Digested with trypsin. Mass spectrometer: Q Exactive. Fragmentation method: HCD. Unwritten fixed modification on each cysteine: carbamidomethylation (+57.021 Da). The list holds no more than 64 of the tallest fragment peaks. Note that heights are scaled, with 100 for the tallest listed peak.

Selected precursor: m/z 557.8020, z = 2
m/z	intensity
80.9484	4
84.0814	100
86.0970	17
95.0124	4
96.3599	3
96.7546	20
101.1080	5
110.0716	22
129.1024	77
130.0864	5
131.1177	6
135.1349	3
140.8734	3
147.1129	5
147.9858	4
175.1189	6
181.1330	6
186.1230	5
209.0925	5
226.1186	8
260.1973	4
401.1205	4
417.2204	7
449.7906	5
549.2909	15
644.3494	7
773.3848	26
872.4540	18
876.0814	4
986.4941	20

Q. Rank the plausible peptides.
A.
* KNVENINQR - firm

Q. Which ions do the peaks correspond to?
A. 84.0814 K-17 immonium | 86.0970 L/I immonium | 101.1080 a1 | 175.1189 y1 | 226.1186 b2-17 | 417.2204 y3 | 549.2909 p-17^2+ | 644.3494 y5 | 773.3848 y6 | 872.4540 y7 | 986.4941 y8

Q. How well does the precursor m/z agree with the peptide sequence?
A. +0.3 ppm, based on a calculated m/z of 557.8018.

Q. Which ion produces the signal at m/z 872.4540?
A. The signal at m/z 872.4540 corresponds to y7, namely the last 7 residues (VENINQR), charge 1+.

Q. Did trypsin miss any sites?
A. 1 missed: after K1.

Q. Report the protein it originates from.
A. Large ribosomal subunit protein eL30 (TRIADDRAFT_64110, B3S295, Trichoplax adhaerens), residues 9 to 17.